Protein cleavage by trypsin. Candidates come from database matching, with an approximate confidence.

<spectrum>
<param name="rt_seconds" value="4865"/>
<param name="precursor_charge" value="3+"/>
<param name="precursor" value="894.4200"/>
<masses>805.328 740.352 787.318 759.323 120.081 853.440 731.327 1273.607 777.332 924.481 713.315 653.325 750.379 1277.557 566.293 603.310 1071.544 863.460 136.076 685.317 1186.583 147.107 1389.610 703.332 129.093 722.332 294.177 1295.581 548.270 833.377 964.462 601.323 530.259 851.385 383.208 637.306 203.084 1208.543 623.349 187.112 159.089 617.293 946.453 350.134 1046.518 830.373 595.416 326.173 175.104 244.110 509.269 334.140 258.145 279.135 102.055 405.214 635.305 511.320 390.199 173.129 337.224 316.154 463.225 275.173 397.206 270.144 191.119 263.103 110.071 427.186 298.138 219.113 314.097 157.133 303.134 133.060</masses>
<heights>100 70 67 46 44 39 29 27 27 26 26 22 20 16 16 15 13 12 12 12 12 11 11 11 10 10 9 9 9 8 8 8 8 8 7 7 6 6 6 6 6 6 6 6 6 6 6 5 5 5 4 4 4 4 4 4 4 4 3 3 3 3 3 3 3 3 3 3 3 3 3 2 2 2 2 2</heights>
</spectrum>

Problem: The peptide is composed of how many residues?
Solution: Number of residues: 25.

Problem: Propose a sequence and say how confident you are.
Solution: ETLGFSSELEDSISDFAISSGSQFK (confidence 99%)

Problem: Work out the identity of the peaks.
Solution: y7 at 740.352, immonium F at 120.081, y8 at 853.440, y12 at 1273.607, y9 at 924.481, y6 at 653.325, b12-18 at 1277.557, y5 at 566.293, y10 at 1071.544, y11 at 1186.583, b7 at 722.332, y2 at 294.177, b12 at 1295.581, b5 at 548.270, b8-18 at 833.377, b9 at 964.462, b5-18 at 530.259, b8 at 851.385, y12^2 at 637.306, b11 at 1208.543, b6-18 at 617.293, b9-18 at 946.453, int SDF at 350.134, b3-18 at 326.173, y4 at 509.269, int DFA at 334.140, a1 at 102.055, y3-17 at 405.214, b6 at 635.305, int FA-28 at 191.119, int DF at 263.103, int FA at 219.113

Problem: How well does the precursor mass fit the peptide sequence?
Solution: m/z calculated: 894.4203. Resulting error: -0.4 ppm.

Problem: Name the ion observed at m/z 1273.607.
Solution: The ion observed at m/z 1273.607 is y12. It represents the last 12 residues (SDFAISSGSQFK), charge 1+.

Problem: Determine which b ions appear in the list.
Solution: b5, b6, b7, b8, b9, b11 and b12.